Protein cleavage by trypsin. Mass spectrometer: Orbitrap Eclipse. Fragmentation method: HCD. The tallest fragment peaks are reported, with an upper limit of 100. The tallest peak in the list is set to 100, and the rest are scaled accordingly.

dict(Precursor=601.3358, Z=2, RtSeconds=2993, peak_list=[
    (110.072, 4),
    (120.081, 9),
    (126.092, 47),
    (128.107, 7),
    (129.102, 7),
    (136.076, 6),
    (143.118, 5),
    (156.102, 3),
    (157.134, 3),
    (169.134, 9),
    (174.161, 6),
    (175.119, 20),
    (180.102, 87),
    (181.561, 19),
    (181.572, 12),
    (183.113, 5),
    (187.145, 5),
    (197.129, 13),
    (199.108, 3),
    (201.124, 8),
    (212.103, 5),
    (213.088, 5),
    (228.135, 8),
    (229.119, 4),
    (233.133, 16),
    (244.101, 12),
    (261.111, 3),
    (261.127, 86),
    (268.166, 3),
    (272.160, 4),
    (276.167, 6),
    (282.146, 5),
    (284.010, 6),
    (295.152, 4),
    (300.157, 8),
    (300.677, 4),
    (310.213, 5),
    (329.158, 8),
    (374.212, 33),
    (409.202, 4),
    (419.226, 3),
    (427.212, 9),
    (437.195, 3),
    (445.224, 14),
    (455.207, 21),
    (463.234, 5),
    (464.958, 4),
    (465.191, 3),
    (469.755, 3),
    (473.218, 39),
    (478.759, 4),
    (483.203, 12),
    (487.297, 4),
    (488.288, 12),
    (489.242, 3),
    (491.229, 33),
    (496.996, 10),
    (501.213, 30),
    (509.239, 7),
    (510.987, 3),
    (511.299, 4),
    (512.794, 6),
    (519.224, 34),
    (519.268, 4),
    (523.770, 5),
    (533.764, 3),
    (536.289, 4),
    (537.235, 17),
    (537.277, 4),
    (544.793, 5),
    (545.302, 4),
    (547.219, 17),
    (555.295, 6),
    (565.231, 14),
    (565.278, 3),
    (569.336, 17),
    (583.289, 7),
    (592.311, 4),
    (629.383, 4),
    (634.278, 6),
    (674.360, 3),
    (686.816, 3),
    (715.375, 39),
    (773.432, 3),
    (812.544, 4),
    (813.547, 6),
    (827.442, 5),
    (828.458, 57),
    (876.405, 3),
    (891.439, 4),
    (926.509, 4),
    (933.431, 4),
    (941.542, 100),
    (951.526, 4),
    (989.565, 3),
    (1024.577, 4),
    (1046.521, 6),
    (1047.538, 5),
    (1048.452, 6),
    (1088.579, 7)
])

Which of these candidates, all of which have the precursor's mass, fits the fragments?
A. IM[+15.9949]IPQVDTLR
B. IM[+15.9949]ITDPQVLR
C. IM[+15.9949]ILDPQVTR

C, which is IM[+15.9949]ILDPQVTR. b and y ions matched to peaks: 7 for A, 7 for B and 13 for C.

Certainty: near certain
Peak labels: 175.119 [y1], 197.129 [b2-CH4SO], 233.133 [a2], 261.127 [b2], 276.167 [y2], 300.677 [y5++], 310.213 [b3-CH4SO], 374.212 [b3], 487.297 [b4], 489.242 [int. M[+15.9949]ILD], 512.794 [y9-CH4SO++], 544.793 [y9++], 569.336 [prec-CH4SO++], 715.375 [y6], 827.442 [b7], 828.458 [y7], 926.509 [b8], 941.542 [y8], 1024.577 [y9-CH4SO], 1088.579 [y9]